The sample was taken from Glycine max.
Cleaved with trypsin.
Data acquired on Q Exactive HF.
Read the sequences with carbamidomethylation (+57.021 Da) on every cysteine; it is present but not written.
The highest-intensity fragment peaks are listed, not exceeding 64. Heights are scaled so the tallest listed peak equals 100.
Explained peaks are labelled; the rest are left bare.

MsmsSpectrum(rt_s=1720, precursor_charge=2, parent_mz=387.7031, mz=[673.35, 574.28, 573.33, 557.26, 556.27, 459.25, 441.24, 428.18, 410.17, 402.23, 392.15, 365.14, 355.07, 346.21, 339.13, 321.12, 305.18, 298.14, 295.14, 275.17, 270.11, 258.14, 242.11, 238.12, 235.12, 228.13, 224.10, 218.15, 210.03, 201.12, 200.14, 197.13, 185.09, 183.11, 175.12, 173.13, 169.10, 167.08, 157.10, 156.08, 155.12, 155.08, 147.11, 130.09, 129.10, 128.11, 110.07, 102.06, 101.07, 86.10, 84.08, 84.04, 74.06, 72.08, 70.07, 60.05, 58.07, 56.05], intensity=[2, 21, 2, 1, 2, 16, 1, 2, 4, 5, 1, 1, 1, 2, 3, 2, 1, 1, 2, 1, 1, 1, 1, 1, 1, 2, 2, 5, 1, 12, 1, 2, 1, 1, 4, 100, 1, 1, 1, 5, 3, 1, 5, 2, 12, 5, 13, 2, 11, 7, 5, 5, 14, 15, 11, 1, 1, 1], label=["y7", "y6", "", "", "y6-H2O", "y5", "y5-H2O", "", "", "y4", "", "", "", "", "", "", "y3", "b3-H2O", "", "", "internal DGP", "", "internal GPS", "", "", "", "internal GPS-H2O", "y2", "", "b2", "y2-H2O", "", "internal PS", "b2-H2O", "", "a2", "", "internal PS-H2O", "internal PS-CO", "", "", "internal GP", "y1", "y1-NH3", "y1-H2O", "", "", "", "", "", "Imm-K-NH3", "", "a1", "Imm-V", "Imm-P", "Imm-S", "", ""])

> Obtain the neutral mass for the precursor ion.
Take the m/z, subtract 1.00728, multiply what remains by 2, and you get 773.392 Da.

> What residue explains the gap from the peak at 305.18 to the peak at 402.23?
The gap equals 97.05 and corresponds to proline (P), which has a residue mass of 97.05.

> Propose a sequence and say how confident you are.
TVDGPSAK
Confidence: 0.99